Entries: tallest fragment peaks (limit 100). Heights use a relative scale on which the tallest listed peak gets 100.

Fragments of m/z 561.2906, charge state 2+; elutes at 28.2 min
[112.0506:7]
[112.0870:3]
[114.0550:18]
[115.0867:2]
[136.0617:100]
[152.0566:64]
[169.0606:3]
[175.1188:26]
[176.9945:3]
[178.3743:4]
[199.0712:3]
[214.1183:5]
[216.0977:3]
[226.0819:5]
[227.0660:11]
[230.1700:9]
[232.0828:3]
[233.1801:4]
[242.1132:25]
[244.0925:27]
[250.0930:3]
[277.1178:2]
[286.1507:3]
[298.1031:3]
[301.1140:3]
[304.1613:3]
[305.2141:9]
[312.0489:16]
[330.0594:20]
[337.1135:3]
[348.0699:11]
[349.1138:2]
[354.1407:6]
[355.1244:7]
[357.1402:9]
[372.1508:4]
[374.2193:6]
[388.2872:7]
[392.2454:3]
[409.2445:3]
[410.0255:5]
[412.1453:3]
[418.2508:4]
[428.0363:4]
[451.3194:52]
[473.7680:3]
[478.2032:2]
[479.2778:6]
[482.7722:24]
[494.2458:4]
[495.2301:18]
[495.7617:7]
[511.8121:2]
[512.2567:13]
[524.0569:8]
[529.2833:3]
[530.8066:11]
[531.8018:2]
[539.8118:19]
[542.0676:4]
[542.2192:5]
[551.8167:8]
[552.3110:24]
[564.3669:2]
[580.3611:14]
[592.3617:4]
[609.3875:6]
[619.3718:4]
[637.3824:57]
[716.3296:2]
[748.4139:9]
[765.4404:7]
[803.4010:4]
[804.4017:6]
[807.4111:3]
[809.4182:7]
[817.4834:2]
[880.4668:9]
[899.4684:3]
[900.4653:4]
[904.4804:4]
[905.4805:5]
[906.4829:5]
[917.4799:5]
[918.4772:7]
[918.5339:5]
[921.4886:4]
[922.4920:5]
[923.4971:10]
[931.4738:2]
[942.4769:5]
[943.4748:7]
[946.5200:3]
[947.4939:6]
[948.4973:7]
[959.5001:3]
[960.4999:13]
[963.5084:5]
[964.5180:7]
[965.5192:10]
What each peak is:
y1 451.3194
y2 580.3611
y3 637.3824
y4 765.4404
y5 880.4668
b1 114.0550
b2 242.1132
b3 357.1402
b5 542.2192
y3-H2O 619.3718
y4-NH3 748.4139
y4-H2O 2+ 374.2193
y6-H2O 2+ 495.7617
a2 214.1183
internal-DQG 301.1140
internal-QDQ 372.1508
intact tag 305.2141
Likeliest peptide: (ac)-AQDQGEK(tmtpro), confident
Mods: acetylation on the N-terminus and a TMTpro tag on K7 | Calculated mass: 1120.5685 Da | Precursor mass error: -1.7 ppm | Matched intensity: 26% | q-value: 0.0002 | Protein match: Large ribosomal subunit protein uL5 (Rpl11, Q9CXW4) | Position in protein: 2-8 | Precursor neutral mass: 1120.567 Da

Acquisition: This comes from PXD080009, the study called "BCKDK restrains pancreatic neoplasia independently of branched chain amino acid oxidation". The sample under study is from Mus musculus. Recorded for this sample: material: pancreas tissue; extract: phosphopeptide enrichment (Fe-NTA). Protease: trypsin. Acquisition: HCD on Orbitrap Fusion Lumos.